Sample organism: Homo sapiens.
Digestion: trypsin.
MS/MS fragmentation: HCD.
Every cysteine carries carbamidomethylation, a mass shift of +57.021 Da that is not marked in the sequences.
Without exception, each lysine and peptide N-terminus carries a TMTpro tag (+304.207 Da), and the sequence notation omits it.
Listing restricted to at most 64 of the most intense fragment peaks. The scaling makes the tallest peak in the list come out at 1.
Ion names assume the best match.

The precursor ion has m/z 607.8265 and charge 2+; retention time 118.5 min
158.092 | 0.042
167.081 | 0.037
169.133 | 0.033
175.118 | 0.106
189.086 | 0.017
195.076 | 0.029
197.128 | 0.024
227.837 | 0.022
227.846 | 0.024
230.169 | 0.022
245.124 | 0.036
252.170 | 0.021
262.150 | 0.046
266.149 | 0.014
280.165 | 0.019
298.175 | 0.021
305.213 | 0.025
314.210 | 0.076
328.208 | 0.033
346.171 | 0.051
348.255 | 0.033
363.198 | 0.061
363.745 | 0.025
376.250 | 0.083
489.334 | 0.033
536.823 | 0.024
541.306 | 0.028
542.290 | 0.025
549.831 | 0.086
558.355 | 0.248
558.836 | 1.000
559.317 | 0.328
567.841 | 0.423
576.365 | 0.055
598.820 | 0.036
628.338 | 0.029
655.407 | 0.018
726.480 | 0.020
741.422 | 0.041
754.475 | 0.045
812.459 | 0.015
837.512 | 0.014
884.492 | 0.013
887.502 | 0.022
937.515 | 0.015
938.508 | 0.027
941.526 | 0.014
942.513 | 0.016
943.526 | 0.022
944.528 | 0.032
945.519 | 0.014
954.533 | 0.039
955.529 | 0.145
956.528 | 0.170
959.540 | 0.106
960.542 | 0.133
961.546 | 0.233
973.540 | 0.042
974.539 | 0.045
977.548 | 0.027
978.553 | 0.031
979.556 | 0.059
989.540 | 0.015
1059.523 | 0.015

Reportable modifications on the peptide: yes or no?
Yes, the peptide has phosphorylation on S3.

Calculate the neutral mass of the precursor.
By the relation M = (m/z − 1.00728) × 2, M is 1213.638 Da.

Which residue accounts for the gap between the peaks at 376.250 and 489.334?
The spacing of 113.084 matches leucine or isoleucine (L/I), whose residue mass is 113.084.

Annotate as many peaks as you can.
175.118: y1 +R | 262.150: y2 +S | 363.198: y3 +T | 559.317: y5 +PV | 280.165: y5++ | 376.250: b1 +A | 489.334: b2 +L | 158.092: y1-NH3 | 245.124: y2-NH3 | 346.171: y3-NH3 | 541.306: y5-H2O | 542.290: y5-NH3 | 741.422: y7-H3PO4 | 558.355: b3-H3PO4 | 655.407: b4-H3PO4 | 754.475: b5-H3PO4 | 348.255: a1 | 628.338: a3 | 558.836: prec-H3PO4++ | 598.820: prec-H2O++ | 169.133: int PV-CO | 189.086: int TS | 197.128: int PV | 298.175: int PVT | 305.213: whole tag

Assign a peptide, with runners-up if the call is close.
ALS(+79.97)PVTSR
How sure: almost certain